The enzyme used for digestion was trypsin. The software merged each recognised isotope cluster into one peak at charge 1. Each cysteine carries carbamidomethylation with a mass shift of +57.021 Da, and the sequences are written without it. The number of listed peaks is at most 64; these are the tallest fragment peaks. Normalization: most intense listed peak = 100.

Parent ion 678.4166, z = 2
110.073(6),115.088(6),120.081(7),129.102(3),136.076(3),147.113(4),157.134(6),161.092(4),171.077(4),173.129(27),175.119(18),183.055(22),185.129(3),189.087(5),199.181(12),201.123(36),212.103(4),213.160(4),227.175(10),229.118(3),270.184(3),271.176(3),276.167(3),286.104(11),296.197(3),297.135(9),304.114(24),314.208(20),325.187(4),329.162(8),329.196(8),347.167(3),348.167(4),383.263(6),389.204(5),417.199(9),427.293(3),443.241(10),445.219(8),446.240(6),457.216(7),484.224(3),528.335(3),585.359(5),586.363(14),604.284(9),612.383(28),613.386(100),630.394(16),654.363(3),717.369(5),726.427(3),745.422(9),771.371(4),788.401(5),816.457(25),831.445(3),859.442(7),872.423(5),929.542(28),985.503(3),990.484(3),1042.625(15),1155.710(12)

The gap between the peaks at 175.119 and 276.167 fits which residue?
The step is 101.048; threonine (T) has residue mass 101.048 and matches it.

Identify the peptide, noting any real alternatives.
  TVLLLADQLITR (0.99)

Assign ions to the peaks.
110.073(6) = ?,115.088(6) = ?,120.081(7) = ?,129.102(3) = ?,136.076(3) = ?,147.113(4) = ?,157.134(6) = ?,161.092(4) = ?,171.077(4) = ?,173.129(27) = a2,175.119(18) = y1,183.055(22) = ?,185.129(3) = ?,189.087(5) = ?,199.181(12) = ?,201.123(36) = b2,212.103(4) = ?,213.160(4) = ?,227.175(10) = ?,229.118(3) = ?,270.184(3) = ?,271.176(3) = ?,276.167(3) = y2,286.104(11) = ?,296.197(3) = b3-H2O,297.135(9) = ?,304.114(24) = ?,314.208(20) = b3,325.187(4) = ?,329.162(8) = ?,329.196(8) = ?,347.167(3) = ?,348.167(4) = ?,383.263(6) = ?,389.204(5) = ?,417.199(9) = ?,427.293(3) = b4,443.241(10) = ?,445.219(8) = ?,446.240(6) = ?,457.216(7) = ?,484.224(3) = ?,528.335(3) = ?,585.359(5) = ?,586.363(14) = ?,604.284(9) = ?,612.383(28) = y5-H2O,613.386(100) = ?,630.394(16) = y5,654.363(3) = ?,717.369(5) = ?,726.427(3) = ?,745.422(9) = y6,771.371(4) = ?,788.401(5) = ?,816.457(25) = y7,831.445(3) = ?,859.442(7) = ?,872.423(5) = ?,929.542(28) = y8,985.503(3) = ?,990.484(3) = ?,1042.625(15) = y9,1155.710(12) = y10

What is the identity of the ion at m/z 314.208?
The annotation at m/z 314.208 is b3, which stands for the first 3 residues (TVL), charge 1+.